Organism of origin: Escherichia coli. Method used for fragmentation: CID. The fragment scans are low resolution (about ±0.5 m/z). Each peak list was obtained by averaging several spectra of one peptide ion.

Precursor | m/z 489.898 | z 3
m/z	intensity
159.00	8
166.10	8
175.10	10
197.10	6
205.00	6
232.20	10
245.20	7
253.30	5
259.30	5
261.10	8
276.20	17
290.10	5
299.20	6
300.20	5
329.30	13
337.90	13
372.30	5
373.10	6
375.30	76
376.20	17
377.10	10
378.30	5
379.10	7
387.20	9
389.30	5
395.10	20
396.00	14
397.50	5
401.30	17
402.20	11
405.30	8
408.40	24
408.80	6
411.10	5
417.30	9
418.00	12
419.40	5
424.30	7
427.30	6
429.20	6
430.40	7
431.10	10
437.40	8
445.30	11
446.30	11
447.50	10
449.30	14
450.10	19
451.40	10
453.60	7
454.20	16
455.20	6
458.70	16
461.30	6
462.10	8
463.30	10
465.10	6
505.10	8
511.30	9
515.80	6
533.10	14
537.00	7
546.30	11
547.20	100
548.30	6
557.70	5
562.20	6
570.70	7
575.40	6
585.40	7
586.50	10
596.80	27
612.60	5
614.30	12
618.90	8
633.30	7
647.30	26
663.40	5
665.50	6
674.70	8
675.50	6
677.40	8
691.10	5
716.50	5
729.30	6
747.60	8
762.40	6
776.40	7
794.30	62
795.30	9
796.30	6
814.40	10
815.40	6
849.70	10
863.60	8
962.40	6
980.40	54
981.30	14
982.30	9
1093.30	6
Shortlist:
  M[Oxidation]VDTSDEWIVTR	0.99
PTMs: oxidation on M1; Share of listed intensity explained: 39%; Protein: Beta-ketoacyl-[acyl-carrier-protein] synthase III (fabH, P0A6R0); Location: 25-36; Taxon: Escherichia coli; Order not shown by the fragments: M1-T4, S5-E7
Fragment annotation:
159.00: W immonium
175.10: y1
276.20: y2
337.90: y5²⁺
375.30: y3
376.20: y3 isotope
445.30: b4-H2O
463.30: b4
547.20: b9²⁺
596.80: b10²⁺
647.30: b11²⁺ or b6-H2O
794.30: b7
795.30: b7 isotope
980.40: b8
981.30: b8 isotope